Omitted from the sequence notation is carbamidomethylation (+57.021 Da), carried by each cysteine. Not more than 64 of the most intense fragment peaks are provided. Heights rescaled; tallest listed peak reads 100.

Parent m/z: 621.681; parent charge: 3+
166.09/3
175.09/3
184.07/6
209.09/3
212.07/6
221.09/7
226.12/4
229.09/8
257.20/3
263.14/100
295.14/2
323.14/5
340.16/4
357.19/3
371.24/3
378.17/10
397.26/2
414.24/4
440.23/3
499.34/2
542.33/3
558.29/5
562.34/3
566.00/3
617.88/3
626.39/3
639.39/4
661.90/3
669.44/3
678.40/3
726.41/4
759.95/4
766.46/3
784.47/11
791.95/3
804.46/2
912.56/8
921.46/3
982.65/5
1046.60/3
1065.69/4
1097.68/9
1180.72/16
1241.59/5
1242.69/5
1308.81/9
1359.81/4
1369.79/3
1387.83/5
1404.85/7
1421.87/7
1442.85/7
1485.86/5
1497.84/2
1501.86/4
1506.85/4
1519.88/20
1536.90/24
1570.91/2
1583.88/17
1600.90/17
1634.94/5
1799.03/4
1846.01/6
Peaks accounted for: y1 at 166.09; b2-NH3 at 212.07; b2 at 229.09; KK internal at 257.20; y2 at 263.14; b3-NH3 at 340.16; b3 at 357.19; GKKG internal at 371.24; y3 at 378.17; KAVD internal at 414.24; b4-CH4SO at 440.23; b15-H2O²⁺ at 791.95; y7 at 804.46; y10 at 1046.60; y13 at 1359.81; b14-CH4SO at 1421.87; y14-CH4SO at 1442.85; b14 at 1485.86; y14 at 1506.85; b15-CH4SO at 1536.90; b15-NH3 at 1583.88; b15 at 1600.90; y15 at 1634.94
First choice: NNKM[Oxidation]GKKGGKKKAVDPF (prob. 99%)
Modifications: oxidation on M4 | Cleavages seen: 8 of 16 | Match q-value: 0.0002 | Neutral mass: 1862.021 Da | Stretches of unproven order: G5-K7, G8-K10, K11-V14

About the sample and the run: Sample species: Caenorhabditis elegans. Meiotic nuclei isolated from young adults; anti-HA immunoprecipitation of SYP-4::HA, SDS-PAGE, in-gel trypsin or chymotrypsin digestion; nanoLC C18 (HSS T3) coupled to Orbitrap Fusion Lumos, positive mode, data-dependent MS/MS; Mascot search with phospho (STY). The sample: strain: syp-4::ha(ie29); gfp::cosa-1(meIs8); genotype: HA-tagged SYP-4, GFP-tagged COSA-1; material: meiotic nuclei from germline; time: young adult (48 hours after L1); medium: peptone-enriched nematode growth medium with E. coli OP50; treatment: bait: anti-HA antibody (SYP-4::HA); extract: anti-HA immunoprecipitation, in-gel digestion. The sample was digested using chymotrypsin.